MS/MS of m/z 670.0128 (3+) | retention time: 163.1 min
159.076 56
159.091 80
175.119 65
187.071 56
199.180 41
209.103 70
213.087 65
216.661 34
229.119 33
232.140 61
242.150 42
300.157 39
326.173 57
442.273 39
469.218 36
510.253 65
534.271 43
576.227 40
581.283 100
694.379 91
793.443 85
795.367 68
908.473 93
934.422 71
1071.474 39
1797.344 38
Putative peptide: DAIDAYQPDLIVLAGFMR - 0.90
Chemical formula: C91H142N22O27S
Calculated mass: 2007.0135 Da
Error: +1.5 ppm
Intensity explained: 44%
Cleavages seen: 7 of 17
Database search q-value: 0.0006
From protein: Phosphoribosylglycinamide formyltransferase (purN, Q1LJC5)
Protein positions: 74-91
Organism: Cupriavidus metallidurans
Precursor neutral mass: 2007.017 Da
Fragment annotation: a2 159.076 | y1 175.119 | b2 187.071 | internal LAG 242.150 | b3 300.157 | internal PDL 326.173 | y4 510.253 | y5 581.283 | y6 694.379 | y7 793.443

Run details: The sample was taken from Cupriavidus metallidurans CH34. Recorded for this sample: medium: Tris-buffered mineral salt medium with sodium gluconate. Digestion: trypsin. Mass spectrometer Orbitrap Exploris 480, fragmentation HCD.